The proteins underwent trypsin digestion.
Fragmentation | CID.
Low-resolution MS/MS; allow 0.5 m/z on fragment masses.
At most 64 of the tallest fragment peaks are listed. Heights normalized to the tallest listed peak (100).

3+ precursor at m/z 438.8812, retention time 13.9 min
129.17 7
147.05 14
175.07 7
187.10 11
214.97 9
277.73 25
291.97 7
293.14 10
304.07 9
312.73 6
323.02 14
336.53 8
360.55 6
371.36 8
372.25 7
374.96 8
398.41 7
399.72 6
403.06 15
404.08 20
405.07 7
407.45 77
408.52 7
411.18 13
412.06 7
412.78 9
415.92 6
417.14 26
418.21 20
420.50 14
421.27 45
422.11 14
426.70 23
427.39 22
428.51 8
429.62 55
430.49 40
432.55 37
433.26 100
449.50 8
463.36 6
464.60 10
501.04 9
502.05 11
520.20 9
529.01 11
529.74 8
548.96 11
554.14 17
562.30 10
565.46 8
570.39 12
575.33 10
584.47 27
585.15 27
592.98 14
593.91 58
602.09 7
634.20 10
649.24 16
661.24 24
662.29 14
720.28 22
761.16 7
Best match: KEQ[+0.9840]DTSAHLER - very likely
Monoisotopic mass: 1313.6212 Da
Share of listed intensity explained: 32%
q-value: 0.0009
Observed mass: 1313.622 Da
Order not shown by the fragments: E2-Q3, T5-A7
Annotated peaks: y(1) at 175.07; y(4) 2+ at 277.73; y(2) at 304.07; y(7) 2+ at 407.45; y(3) at 417.14; p-H2O 3+ at 433.26; y(8) 2+ at 464.60; b(4) at 502.05; y(4) at 554.14; y(10) 2+ at 593.91; b(7) at 761.16